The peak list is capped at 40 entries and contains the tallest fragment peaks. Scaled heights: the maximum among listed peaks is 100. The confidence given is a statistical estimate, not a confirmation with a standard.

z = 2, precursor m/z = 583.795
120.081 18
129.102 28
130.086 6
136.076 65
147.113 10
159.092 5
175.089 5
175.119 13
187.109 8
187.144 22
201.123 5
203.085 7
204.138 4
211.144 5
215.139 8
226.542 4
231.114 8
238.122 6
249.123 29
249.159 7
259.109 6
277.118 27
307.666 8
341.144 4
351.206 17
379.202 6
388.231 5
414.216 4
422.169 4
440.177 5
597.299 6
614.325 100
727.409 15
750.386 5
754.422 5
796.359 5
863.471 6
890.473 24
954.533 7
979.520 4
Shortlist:
1. EFYIPENVR, 99%
Formula: C54H79N13O16; Calculated mass: 1165.5768 Da; Matched intensity: 64%; Bonds covered: 5 of 8; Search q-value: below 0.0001; Protein match: Flavin-dependent thymidylate synthase (thyX, H9UE68); Measured neutral mass: 1165.575 Da; Cleavage: one end was not made by the enzyme; Residues whose order the peaks leave open: E1-F2, P5-E6, N7-V8
Peak assignments: {"120.081": "Imm-F", "136.076": "Imm-Y", "175.119": "y1", "211.144": "IP internal", "249.123": "a2", "259.109": "b2-H2O", "277.118": "b2", "307.666": "y5++", "341.144": "PEN internal", "388.231": "y3", "422.169": "b3-H2O", "440.177": "b3", "597.299": "y5-NH3", "614.325": "y5", "727.409": "y6", "890.473": "y7"}

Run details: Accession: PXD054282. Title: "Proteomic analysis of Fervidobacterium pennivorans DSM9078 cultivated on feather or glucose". Species of origin: Fervidobacterium pennivorans DSM 9078. Sample conditions: strain: DSM 9078; genome: CP003260. Peptides were generated by digestion with trypsin. MS used: Orbitrap Exploris 480.